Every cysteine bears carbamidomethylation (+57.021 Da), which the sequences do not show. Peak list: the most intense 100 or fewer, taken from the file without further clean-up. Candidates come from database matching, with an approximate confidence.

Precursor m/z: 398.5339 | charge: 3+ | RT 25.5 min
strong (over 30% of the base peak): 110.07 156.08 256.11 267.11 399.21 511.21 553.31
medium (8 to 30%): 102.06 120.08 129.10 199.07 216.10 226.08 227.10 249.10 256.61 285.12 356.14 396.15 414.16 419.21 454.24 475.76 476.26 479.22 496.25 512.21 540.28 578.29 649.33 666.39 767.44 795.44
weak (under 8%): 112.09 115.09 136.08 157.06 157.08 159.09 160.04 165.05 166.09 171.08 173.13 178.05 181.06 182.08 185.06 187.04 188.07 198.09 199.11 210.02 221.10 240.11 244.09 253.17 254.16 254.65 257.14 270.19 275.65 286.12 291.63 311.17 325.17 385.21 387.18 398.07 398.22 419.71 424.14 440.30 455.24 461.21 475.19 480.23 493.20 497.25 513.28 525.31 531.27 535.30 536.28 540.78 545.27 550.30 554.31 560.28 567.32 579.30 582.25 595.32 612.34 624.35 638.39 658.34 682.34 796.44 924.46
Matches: {"NELRVAPEEH": "99%"}
Formula: C50H80N16O18; Precursor error: -3.2 ppm; Matched intensity: 58%; Backbone bonds with an ion: 9 of 9; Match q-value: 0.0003; Precursor neutral mass: 1192.580 Da; Termini: one end was not made by the enzyme; Order taken from the database: none
Fragment annotation:
156.08: y(1)
511.21: y(4)
110.07: immonium H
256.11: y(4) 2+
267.11: y(2)-H2O
285.12: y(2)
475.76: y(8) 2+
512.21: y(4) 13C
102.06: immonium E
396.15: y(3)-H2O
356.14: int PEE
414.16: y(3)
216.10: a(2)
496.25: b(4)-NH3
540.28: y(9) 2+
227.10: int PE
476.26: y(8) 2+ 13C
419.21: y(7) 2+
256.61: y(4) 2+ 13C
226.08: b(2)-H2O
513.28: b(4)
595.32: b(5)-NH3
440.30: int LRVA
244.09: b(2)
112.09: immonium R-NH3
582.25: y(5)
493.20: y(4)-H2O
199.11: int PE-CO
257.14: b(4) 2+
531.27: y(9)-H2O 2+
540.78: y(9) 2+ 13C
612.34: b(5)
419.71: y(7) 2+ 13C
286.12: y(2) 13C
497.25: b(4)-NH3 13C
157.08: y(1) 13C
270.19: int LR
291.63: y(5) 2+

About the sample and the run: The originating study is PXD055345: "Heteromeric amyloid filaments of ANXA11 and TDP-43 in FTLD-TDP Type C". Source species: Homo sapiens. Sample conditions: material: prefrontal cortex, sarkosyl-insoluble filament extract; clinical group: FTLD-TDP type C; extract: sarkosyl-insoluble, chymotrypsin digest; fraction: 1. Digestion of the proteins employed chymotrypsin. The instrument was Q Exactive Plus, and the fragmentation method was HCD.